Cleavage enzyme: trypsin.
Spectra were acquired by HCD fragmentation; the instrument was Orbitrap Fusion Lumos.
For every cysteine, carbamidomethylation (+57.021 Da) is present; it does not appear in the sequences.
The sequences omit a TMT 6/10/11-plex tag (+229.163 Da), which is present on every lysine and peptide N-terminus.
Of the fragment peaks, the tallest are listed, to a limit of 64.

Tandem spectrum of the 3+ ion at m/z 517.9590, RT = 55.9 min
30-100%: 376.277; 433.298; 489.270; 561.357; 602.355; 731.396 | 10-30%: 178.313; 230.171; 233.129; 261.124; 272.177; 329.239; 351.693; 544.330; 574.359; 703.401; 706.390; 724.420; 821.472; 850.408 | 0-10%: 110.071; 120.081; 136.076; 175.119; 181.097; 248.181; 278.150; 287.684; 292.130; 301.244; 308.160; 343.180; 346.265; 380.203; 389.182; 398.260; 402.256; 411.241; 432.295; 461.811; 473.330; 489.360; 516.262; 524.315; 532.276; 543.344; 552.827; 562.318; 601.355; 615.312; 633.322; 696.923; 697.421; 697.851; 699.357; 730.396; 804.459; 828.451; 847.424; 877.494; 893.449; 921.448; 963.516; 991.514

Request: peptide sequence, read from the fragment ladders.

Given a precursor m/z of 517.9590 and a charge of 3+, the neutral mass equals 1550.855 Da.

Here is the y series, read from the C-terminus and starting from water plus a proton (19.018):
y1 376.277: +357.259 = K(+229.16)
y2 433.298: +57.021 = G
y3 561.357: +128.059 = Q
y4 724.420: +163.063 = Y
y5 821.472: +97.052 = P
From the last y ion to the intact peptide (MH+): 730.39 = a gap of unknown composition

In the b series, reading runs from the N-terminus and begins at a proton (1.007):
b1 329.239: +328.232 = V with the terminal +229.16
b2 489.270: +160.031 = C(+57.02)
b3 602.355: +113.085 = L/I
b4 731.396: +129.041 = E
b5 828.451: +97.055 = P
b6 991.514: +163.063 = Y
Last b ion to whole peptide (MH+, less water): 542.34 = a gap of unknown composition

Match: VCIEPYQGK, calculated mass 1550.853 Da. The ladders do not distinguish L from I.

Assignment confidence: near certain
Peak annotations: imm Y (136.076); intact tag (230.171); int PY-CO (233.129); int PY (261.124); int YQ (292.130); a1+ (301.244); b1+ (329.239); y1+ (376.277); int PYQ (389.182); y5++ (411.241); y2+ (433.298); b2+ (489.270); y3-H2O+ (543.344); y3-NH3+ (544.330); y3+ (561.357); a3+ (574.359); b3+ (602.355); a4+ (703.401); y4+ (724.420); b4+ (731.396); y5+ (821.472); b5+ (828.451); a6+ (963.516); b6+ (991.514)